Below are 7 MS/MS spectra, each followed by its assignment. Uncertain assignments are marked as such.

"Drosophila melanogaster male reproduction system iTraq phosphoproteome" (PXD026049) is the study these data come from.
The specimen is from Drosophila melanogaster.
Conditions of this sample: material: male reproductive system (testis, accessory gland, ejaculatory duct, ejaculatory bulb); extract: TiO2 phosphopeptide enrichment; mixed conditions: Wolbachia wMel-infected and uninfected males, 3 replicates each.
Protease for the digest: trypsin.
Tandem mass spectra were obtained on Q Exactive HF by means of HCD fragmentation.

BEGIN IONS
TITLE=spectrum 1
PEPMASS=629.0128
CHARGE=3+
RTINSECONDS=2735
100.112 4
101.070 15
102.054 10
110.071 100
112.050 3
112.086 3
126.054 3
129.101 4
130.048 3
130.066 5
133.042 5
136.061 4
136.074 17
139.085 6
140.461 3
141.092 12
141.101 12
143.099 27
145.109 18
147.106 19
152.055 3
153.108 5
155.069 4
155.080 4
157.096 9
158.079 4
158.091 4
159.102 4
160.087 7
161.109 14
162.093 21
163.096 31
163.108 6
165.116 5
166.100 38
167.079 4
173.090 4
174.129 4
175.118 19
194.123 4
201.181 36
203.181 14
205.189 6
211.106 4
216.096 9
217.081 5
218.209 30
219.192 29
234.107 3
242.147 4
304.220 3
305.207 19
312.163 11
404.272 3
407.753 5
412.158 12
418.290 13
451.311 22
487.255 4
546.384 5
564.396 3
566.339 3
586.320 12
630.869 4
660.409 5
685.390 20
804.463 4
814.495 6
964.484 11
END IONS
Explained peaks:
m/z 175.12: y1 +R
m/z 487.26: y5
m/z 586.32: y6 +V
m/z 685.39: y7 +V
m/z 418.29: b1 +[iTRAQ8plex]-I
m/z 660.41: b3 +LE
m/z 804.46: b5 +SG
m/z 964.48: b6 +C[Carbamidomethyl]
m/z 158.09: y1-NH3
m/z 312.16: y3-NH3
m/z 102.05: imm(E)
m/z 110.07: imm(H)
m/z 112.09: imm(R-NH3)
m/z 133.04: imm(C(cam))
m/z 305.21: tag ion
First choice: [iTRAQ8plex]-ILESGC[Carbamidomethyl]HVVVGTPGR, probability 0.90
Molecular formula: C74[13C]7H137N24[15N]O24S | Theoretical neutral mass: 1884.0194 Da | Order taken from the database: L2-E3, S4-G5, H7-V8, G11-G14

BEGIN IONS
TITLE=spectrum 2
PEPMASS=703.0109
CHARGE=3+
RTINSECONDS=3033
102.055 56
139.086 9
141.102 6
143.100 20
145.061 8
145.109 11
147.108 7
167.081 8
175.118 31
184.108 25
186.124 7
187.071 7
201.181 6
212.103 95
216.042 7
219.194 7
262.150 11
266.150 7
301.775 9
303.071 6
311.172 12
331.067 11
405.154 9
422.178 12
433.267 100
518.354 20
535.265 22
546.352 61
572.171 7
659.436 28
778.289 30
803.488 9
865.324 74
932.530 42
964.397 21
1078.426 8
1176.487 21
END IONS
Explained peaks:
m/z 175.12: y1 +R
m/z 262.15: y2 +S
m/z 422.18: y3 +C[Carbamidomethyl]
m/z 535.27: y4 +I
m/z 778.29: y5 +Y[Phospho]
m/z 865.32: y6 +S
m/z 964.40: y7 +V
m/z 1078.43: y8 +N
m/z 433.27: b1 +[iTRAQ8plex]-Q
m/z 546.35: b2 +L
m/z 659.44: b3 +I
m/z 803.49: b5 +SG
m/z 932.53: b6 +E
m/z 405.15: y3-NH3
m/z 518.35: a2
m/z 145.06: internal SG
m/z 184.11: internal PN-CO
m/z 187.07: internal GE
m/z 212.10: internal PN
m/z 303.07: internal SY[Phospho]-CO
m/z 311.17: internal PNV
m/z 331.07: internal SY[Phospho]
m/z 102.06: imm(E)
m/z 216.04: imm(Y(ph))
First choice: [iTRAQ8plex]-QLISGEPNVSY[Phospho]IC[Carbamidomethyl]SR, probability 0.99
Molecular formula: C80[13C]7H144N24[15N]O31PS | Theoretical neutral mass: 2106.0124 Da | Taxon: Drosophila melanogaster | Order taken from the database: S4-G5

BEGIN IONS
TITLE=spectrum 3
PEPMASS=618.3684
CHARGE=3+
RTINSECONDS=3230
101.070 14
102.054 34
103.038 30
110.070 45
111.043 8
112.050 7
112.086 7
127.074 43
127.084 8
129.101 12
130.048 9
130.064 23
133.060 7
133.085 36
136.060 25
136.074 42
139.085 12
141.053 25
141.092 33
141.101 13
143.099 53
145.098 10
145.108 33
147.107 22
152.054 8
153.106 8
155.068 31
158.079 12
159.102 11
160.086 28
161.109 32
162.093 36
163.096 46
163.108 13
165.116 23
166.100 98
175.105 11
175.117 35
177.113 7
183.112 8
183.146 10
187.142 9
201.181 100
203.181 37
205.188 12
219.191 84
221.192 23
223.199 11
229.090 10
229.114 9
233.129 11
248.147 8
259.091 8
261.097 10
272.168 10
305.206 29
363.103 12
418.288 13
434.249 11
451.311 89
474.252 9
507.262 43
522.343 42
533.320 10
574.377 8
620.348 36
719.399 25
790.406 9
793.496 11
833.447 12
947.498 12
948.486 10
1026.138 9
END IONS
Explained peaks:
m/z 451.31: y1 +K[iTRAQ8plex]
m/z 522.34: y2 +A
m/z 793.50: y5 +GTI
m/z 507.26: b2 +[iTRAQ8plex]-SD
m/z 620.35: b3 +L
m/z 833.45: b5 +VN
m/z 947.50: b6 +N
m/z 305.21: tag ion
First choice: [iTRAQ8plex]-SDLVNNLGTIAK[iTRAQ8plex], probability 0.90
Molecular formula: C67[13C]14H141N21[15N]2O25 | Theoretical neutral mass: 1852.0879 Da | Taxon: Drosophila melanogaster | Order taken from the database: S1-D2, V4-N5, G8-I10

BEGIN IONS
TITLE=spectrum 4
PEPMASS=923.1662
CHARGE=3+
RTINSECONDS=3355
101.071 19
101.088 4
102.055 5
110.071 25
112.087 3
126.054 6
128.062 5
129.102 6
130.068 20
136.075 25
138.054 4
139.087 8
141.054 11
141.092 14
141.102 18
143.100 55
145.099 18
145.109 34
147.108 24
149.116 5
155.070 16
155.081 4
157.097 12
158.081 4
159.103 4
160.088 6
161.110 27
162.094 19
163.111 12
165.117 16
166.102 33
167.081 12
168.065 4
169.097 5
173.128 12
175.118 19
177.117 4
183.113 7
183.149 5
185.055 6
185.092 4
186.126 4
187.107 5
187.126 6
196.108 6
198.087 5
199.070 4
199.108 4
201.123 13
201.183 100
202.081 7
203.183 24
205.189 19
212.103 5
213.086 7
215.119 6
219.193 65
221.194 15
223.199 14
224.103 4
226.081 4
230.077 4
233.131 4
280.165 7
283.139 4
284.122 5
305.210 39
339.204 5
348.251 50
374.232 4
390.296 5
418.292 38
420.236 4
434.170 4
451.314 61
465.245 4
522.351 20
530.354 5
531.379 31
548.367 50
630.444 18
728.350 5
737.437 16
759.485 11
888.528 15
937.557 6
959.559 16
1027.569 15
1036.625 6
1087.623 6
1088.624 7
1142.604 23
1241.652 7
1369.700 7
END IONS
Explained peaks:
m/z 451.31: y1 +K[iTRAQ8plex]
m/z 522.35: y2 +A
m/z 737.44: y4 +SQ
m/z 937.56: y6 +SL
m/z 1036.63: y7 +V
m/z 418.29: b1 +[iTRAQ8plex]-L
m/z 531.38: b2 +I
m/z 630.44: b3 +V
m/z 759.49: b4 +E
m/z 888.53: b5 +E
m/z 959.56: b6 +A
m/z 1087.62: b7 +Q
m/z 390.30: a1
m/z 101.07: imm(Q)
m/z 102.06: imm(E)
m/z 305.21: tag ion
m/z 1088.62: b7 M+1
First choice: [iTRAQ8plex]-LIVEEAQNDDNSVVSLSQAK[iTRAQ8plex], probability 0.99
Molecular formula: C104[13C]14H199N31[15N]2O42 | Theoretical neutral mass: 2766.4861 Da | Order taken from the database: N8-V13, S15-L16, S17-Q18

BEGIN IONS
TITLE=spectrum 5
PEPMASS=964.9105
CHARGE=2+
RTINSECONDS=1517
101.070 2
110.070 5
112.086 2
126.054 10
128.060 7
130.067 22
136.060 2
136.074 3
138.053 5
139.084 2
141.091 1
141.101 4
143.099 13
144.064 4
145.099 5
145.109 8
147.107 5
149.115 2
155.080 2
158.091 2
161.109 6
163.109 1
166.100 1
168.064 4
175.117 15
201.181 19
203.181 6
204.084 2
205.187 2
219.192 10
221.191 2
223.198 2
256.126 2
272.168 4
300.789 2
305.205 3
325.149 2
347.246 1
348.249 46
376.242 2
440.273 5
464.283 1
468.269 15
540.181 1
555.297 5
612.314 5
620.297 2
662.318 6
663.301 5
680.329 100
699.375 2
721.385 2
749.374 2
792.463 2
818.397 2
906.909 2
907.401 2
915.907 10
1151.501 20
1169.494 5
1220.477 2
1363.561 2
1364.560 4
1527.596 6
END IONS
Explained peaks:
m/z 175.12: y1 +R
m/z 680.33: y6
m/z 468.27: b1 +[iTRAQ8plex]-Y
m/z 749.37: b4 +SGH
m/z 158.09: y1-NH3
m/z 662.32: y6-H2O
m/z 663.30: y6-NH3
m/z 1363.56: y13-H3PO4
m/z 818.40: b5-H3PO4
m/z 1151.50: b8-H3PO4
m/z 440.27: a1
m/z 915.91: parent-H3PO4++
m/z 155.08: internal PG
m/z 110.07: imm(H)
m/z 112.09: imm(R-NH3)
m/z 136.07: imm(Y)
First choice: [iTRAQ8plex]-YSGHS[Phospho]MSDPGTSYR, probability 0.50; alternatively [iTRAQ8plex]-YSGHSMS[Phospho]DPGTSYR, probability 0.25; alternatively [iTRAQ8plex]-YS[Phospho]GHSMSDPGTSYR, probability 0.10
Too few site-determining ions to place the modification firmly.

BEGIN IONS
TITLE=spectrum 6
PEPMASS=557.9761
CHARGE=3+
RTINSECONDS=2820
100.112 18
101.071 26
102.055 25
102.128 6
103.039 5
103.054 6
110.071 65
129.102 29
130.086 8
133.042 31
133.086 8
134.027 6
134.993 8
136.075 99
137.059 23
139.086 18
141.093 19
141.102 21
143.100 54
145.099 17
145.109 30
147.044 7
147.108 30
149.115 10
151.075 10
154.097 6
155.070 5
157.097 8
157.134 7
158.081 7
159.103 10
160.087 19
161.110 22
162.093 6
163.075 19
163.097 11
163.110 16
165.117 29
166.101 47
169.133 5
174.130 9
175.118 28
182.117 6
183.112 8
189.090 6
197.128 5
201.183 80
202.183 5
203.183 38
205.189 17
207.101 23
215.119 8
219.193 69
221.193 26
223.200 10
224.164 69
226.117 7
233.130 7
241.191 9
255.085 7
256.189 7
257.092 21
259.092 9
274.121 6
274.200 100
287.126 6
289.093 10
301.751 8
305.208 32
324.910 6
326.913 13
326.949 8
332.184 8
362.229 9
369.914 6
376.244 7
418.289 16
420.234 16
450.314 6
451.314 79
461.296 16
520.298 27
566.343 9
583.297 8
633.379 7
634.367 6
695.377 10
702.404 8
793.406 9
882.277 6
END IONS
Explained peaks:
m/z 451.31: y1 +K[iTRAQ8plex]
m/z 566.34: y2 +D
m/z 695.38: y3 +E
m/z 362.23: b1 +[iTRAQ8plex]-G
m/z 520.30: b3 +SA
m/z 633.38: b4 +L
m/z 793.41: b5 +C[Carbamidomethyl]
m/z 102.06: imm(E)
m/z 133.04: imm(C(cam))
m/z 305.21: tag ion
First choice: [iTRAQ8plex]-GSALC[Carbamidomethyl]ALEDK[iTRAQ8plex], probability 0.90
Molecular formula: C57[13C]14H122N18[15N]2O23S | Theoretical neutral mass: 1670.9123 Da | Taxon: Drosophila melanogaster | Order taken from the database: S2-A3, A6-L7

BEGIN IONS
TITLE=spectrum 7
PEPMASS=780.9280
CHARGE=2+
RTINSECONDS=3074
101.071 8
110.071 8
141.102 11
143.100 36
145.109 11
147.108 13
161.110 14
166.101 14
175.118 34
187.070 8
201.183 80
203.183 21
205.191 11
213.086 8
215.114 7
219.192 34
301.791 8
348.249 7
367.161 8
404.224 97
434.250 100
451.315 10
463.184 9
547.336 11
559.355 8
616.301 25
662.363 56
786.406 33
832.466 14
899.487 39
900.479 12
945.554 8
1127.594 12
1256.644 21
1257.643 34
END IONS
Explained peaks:
m/z 175.12: y1 +R
m/z 404.22: y4 +ATG
m/z 616.30: y6 +PD
m/z 786.41: y8 +GI
m/z 899.49: y9 +I
m/z 1127.59: y11 +ID
m/z 434.25: b1 +[iTRAQ8plex]-E
m/z 547.34: b2 +I
m/z 662.36: b3 +D
m/z 832.47: b5 +IG
m/z 945.55: b6 +I
m/z 215.11: y2-NH3
m/z 187.07: internal DA
m/z 213.09: internal PD
First choice: [iTRAQ8plex]-EIDIGIPDATGR, probability 0.99
Molecular formula: C60[13C]7H113N18[15N]O23 | Theoretical neutral mass: 1559.8462 Da | Order taken from the database: P7-D8, A9-G11